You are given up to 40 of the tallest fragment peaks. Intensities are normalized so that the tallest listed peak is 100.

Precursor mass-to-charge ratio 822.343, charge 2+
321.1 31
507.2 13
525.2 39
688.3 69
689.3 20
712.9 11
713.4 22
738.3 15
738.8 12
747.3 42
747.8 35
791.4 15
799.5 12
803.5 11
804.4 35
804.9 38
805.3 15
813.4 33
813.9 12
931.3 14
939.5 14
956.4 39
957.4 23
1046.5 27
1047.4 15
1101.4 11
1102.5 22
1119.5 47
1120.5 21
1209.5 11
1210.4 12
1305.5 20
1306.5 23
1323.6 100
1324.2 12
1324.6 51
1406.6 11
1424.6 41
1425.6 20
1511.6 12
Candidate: TVSFYDNEYGFTSN, 0.99
PTMs: none
Chemical formula: C74H98N16O27
Calculated monoisotopic mass: 1642.6787 Da
Matched intensity: 65%
Bond coverage: 8 of 13
Protein match: Glyceraldehyde-3-phosphate dehydrogenase, type I (Blon_0900, B7GQC0)
Taxon: Bifidobacterium longum
Specificity: one end was not made by the enzyme
Ions assigned: {"321.1": "y3", "507.2": "y5-H2O", "525.2": "y5", "688.3": "y6", "689.3": "y6+i", "713.4": "b6", "813.4": "prec-H2O²⁺", "931.3": "y8", "939.5": "b8-NH3", "956.4": "b8", "957.4": "b8+i", "1046.5": "y9", "1047.4": "y9+i", "1102.5": "b9-NH3", "1119.5": "b9", "1120.5": "b9+i", "1209.5": "y10", "1305.5": "b11-H2O", "1306.5": "b11-NH3", "1323.6": "b11", "1406.6": "b12-H2O", "1424.6": "b12", "1511.6": "b13"}

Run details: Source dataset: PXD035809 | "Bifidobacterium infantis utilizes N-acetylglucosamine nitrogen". Organisms in this study: Bifidobacterium longum subsp. infantis and Bifidobacterium longum subsp. infantis ATCC 15697 = JCM 1222 = DSM 20088. Sample conditions: strain: ATCC 15697 (UMA 272); material: cells; medium: modified MRS with L-cysteine 0.03% and N-acetylglucosamine 2%; time: mid-exponential phase. Proteins were cut into peptides with trypsin. Mass spectrometer: Orbitrap Fusion. The fragment scans are low resolution (about ±0.5 m/z).